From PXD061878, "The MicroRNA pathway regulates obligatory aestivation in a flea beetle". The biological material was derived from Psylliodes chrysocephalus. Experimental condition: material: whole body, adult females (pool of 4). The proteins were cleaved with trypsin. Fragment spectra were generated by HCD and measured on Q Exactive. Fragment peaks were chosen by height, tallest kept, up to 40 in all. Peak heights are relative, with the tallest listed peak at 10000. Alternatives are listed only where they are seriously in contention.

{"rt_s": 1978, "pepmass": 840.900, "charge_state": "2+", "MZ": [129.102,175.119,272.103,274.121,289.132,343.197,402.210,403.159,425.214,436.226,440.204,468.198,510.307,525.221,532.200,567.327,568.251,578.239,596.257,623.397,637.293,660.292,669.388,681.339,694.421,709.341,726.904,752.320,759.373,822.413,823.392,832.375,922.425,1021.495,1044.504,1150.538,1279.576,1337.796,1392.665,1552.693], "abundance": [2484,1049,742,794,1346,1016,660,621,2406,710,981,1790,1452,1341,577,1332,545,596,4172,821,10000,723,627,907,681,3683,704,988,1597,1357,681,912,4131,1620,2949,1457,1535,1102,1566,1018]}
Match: KC[Carbamidomethyl]LEEVGLDPDSYR (firm)
Mods: carbamidomethylation on C2
Theoretical neutral mass: 1679.7825 Da
Matched intensity: 52%
Cleavages seen: 10 of 13
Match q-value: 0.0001
From protein: Myosin heavy chain, muscle (PSYICH_LOCUS1747, A0A9P0CBR1)
Observed mass: 1679.785 Da
Ions assigned:
  175.119 y1
  272.103 b2-NH3
  274.121 internal C[Carbamidomethyl]L
  289.132 b2
  425.214 y3
  637.293 y5
  752.320 y6
  759.373 b6
  922.425 y8
  1021.495 y9
  1044.504 b9
  1150.538 y10
  1279.576 y11
  1392.665 y12
  1552.693 y13